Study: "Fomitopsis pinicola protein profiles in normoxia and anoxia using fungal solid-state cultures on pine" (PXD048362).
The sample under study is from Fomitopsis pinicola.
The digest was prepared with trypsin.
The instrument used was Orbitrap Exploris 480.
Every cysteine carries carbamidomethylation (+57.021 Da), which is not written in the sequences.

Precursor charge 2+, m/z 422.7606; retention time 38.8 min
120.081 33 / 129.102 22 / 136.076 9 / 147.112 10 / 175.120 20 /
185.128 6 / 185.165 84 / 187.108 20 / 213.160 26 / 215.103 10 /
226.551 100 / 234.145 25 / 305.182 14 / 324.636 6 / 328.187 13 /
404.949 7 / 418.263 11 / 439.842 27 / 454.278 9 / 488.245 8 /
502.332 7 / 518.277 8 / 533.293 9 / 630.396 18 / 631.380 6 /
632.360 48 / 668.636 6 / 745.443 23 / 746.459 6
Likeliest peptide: VLVDLASK
Confidence: very high
PTMs: none
Elemental formula: C38H69N9O12
Precursor mass error: +0.1 ppm
Intensity explained: 54%
Cleavages seen: 7 of 7
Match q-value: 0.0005
Neutral mass: 843.507 Da
Residues the ladder does not order: none
Ion assignments:
120.081 33 "?" / 129.102 22 "y1-18" / 136.076 9 "?" / 147.112 10 "y1" / 175.120 20 "?" /
185.128 6 "internal-LA" / 185.165 84 "a2" / 187.108 20 "internal-VD-28" / 213.160 26 "b2" / 215.103 10 "internal-VD" /
226.551 100 "?" / 234.145 25 "y2" / 305.182 14 "y3" / 324.636 6 "?" / 328.187 13 "internal-LVD" /
404.949 7 "?" / 418.263 11 "y4" / 439.842 27 "?" / 454.278 9 "?" / 488.245 8 "?" /
502.332 7 "?" / 518.277 8 "?" / 533.293 9 "y5" / 630.396 18 "?" / 631.380 6 "?" /
632.360 48 "y6" / 668.636 6 "?" / 745.443 23 "y7" / 746.459 6 "?"